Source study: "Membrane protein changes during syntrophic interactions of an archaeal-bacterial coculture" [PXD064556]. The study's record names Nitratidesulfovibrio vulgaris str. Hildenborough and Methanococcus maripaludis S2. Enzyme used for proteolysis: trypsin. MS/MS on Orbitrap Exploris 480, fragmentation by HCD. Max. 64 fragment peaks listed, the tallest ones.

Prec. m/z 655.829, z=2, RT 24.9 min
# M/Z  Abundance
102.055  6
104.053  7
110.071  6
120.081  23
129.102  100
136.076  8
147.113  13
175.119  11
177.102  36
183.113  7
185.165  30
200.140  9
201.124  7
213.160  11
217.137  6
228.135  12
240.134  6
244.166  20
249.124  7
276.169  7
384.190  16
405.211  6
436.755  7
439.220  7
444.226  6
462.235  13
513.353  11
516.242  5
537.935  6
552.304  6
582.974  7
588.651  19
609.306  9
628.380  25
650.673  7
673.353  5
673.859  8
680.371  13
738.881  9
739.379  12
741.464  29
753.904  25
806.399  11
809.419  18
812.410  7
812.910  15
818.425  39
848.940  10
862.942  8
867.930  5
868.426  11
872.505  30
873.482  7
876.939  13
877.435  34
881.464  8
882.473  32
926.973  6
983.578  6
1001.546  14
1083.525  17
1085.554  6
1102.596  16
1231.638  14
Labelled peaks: 147.113 [y1 +K], 439.220 [y3 +YE], 552.304 [y4 +I], 881.464 [y7 +SLE], 1083.525 [y9 +SD], 228.135 [b2 +LN], 129.102 [y1-18], 200.140 [a2], 102.055 [immonium E], 136.076 [immonium Y]
Possible sequences: {"LNSDSLEIYEK": 0.90}
Mods: none | Formula: C57H91N13O22 | Calculated monoisotopic mass: 1309.6402 Da | Intensity explained: 20% | Bond coverage: 5 of 10 | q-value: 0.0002 | Protein: Biotin synthase (bioB, Q6LXV8) | Protein's organism: Methanococcus maripaludis | Residues the ladder does not order: L1-N2, S3-D4, S5-E7, Y9-E10
Further peaks fit a co-eluting peptide: GFKEFKETEMIDRLPK (3+, m/z 656.68): 244.166 [y2], 462.235 [b4], 513.353 [y4], 609.306 [b5], 628.380 [y5], 741.464 [y6], 872.505 [y7], 1001.546 [y8], 1102.596 [y9], 1231.638 [y10]